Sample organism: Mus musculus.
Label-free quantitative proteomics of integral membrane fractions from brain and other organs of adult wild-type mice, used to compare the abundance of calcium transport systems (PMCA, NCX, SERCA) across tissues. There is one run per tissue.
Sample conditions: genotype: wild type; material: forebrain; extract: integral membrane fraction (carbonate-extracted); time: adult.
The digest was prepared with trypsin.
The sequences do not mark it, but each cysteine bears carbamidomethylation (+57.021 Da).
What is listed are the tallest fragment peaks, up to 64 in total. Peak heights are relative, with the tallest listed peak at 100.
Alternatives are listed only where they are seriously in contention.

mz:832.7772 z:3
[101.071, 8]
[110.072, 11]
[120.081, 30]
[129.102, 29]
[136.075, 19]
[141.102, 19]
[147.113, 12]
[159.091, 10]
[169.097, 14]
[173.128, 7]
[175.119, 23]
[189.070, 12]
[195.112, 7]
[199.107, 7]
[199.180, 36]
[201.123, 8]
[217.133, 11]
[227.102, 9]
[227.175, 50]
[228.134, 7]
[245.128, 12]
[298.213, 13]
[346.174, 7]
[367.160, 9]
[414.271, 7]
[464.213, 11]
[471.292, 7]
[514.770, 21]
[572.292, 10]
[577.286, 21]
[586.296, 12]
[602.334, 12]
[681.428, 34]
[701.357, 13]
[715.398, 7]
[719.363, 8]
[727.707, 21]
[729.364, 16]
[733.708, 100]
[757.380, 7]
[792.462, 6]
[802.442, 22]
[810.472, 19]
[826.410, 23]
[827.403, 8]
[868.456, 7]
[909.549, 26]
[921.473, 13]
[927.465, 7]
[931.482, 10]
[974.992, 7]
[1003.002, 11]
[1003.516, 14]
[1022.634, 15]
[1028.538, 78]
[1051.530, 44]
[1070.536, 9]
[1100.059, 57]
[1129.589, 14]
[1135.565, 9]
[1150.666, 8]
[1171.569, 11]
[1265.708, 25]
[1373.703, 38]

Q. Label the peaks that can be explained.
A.
ion	m/z
y_1	175.119
y_5	602.334
y_7	802.442
y_8	931.482
y_9	1028.538
y_9(2+)	514.770
y_10	1129.589
y_12	1373.703
y_15(2+)	868.456
y_18(2+)	1003.002
y_19(2+)	1051.530
y_20(2+)	1100.059
y_20(3+)	733.708
y_21(2+)	1135.565
b_2	227.175
b_3	298.213
b_19-NH3(2+)	974.992
a_2	199.180
int(AP-CO)	141.102
int(AP)	169.097
int(SL-CO)	173.128
int(PP)	195.112
int(TP)	199.107
int(SL)	201.123
int(PF-CO)	217.133
int(PE)	227.102
int(NI)	228.134
int(PF)	245.128
int(PFT)	346.174
int(PGPD)	367.160
int(PPGPD)	464.213
immonium F	120.081

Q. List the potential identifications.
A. LLAPPGPDSFKPFTPESLANIER - 0.99